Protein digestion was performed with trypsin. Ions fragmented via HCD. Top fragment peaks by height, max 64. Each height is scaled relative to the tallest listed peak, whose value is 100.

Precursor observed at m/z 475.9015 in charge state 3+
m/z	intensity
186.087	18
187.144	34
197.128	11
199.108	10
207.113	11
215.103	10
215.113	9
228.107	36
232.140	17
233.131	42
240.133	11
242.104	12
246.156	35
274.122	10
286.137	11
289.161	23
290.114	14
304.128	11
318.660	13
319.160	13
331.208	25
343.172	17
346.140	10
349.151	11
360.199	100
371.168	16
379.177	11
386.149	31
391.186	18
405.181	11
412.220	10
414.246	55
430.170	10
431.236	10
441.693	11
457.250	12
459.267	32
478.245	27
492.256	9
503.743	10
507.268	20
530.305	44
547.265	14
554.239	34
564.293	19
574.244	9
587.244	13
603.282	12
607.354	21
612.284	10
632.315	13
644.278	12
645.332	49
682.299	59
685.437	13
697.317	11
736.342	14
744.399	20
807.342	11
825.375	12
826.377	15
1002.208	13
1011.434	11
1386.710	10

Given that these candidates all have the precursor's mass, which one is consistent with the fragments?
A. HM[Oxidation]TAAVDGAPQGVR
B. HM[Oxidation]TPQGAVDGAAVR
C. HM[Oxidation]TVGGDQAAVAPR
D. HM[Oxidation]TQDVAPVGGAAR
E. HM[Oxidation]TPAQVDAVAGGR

E

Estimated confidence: almost certain, 99%
Fragment ions: {"186.087": "AGG internal", "215.113": "y2-NH3", "232.140": "y2", "242.104": "b4^2+", "286.137": "VDA internal", "289.161": "y3", "343.172": "y4-NH3", "346.140": "M[Oxidation]TP internal", "360.199": "y4", "386.149": "b3", "391.186": "b7^2+", "459.267": "y5", "530.305": "y6", "554.239": "b5", "645.332": "y7", "682.299": "b6", "744.399": "y8"}